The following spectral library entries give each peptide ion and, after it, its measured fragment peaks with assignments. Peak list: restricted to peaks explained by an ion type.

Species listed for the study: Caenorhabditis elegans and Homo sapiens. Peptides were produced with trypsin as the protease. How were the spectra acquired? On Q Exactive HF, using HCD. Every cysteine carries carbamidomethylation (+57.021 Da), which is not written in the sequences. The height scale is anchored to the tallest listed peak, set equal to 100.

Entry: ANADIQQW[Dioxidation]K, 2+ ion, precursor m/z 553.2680
84.045	19	immonium Q-NH3
84.081	34	immonium K-NH3
86.097	78	immonium L/I
87.056	10	immonium N
88.040	12	immonium D
101.071	29	immonium Q
129.102	45	y1-H2O
130.086	33	y1-NH3
147.113	66	y1
158.093	24	a2
169.061	40	b2-NH3
186.088	100	b2
239.115	10	b3-H2O
240.098	24	b3-NH3
257.124	25	b3
301.114	10	internal NAD
347.173	18	y2-H2O
355.125	19	b4-NH3
357.178	6	internal DIQ
365.183	9	y2
372.152	19	b4
476.216	6	y3-NH3
604.276	7	y4-NH3
Confidence in the match: 90%

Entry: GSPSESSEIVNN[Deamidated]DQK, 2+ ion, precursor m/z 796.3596
129.102	83	y1-H2O
130.086	26	y1-NH3
147.113	89	y1
157.097	67	internal SP-CO
167.082	47	internal SP-H2O
185.093	99	internal SP
217.081	23	internal SE
224.103	24	b3-H2O
242.113	22	b3
257.160	32	y2-H2O
258.144	69	y2-NH3
275.172	95	y2
296.123	79	internal PSE-H2O
304.115	20	internal SES
314.134	76	internal PSE
390.198	69	y3
401.166	48	internal SPSE
488.196	22	y4-NH3
505.225	91	y4
602.240	32	y5-NH3
617.240	40	internal PSESSE
619.273	100	y5
718.339	96	y6
724.331	52	y13^2
831.421	42	y7
960.455	25	y8
1047.499	47	y9
1134.521	66	y10
1263.576	31	y11
1350.580	26	y12
Confidence in the match: 98%

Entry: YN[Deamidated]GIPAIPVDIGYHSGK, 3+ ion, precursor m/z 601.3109
129.102	26	y1-H2O
130.086	19	y1-NH3
136.076	100	immonium Y
147.113	28	y1
251.103	24	a2
279.098	55	b2
282.181	35	internal IPA
286.140	9	internal N[Deamidated]GI
291.165	12	y3
312.155	25	internal PVD
336.119	75	b3
410.215	8	y4-H2O
421.209	31	a4
428.226	25	y4
449.203	8	b4
536.776	22	y10^2
648.313	24	y6
761.398	20	y7
876.414	29	y8
975.492	13	y9
1054.524	10	y10-H2O
1072.543	99	y10
Confidence in the match: 98%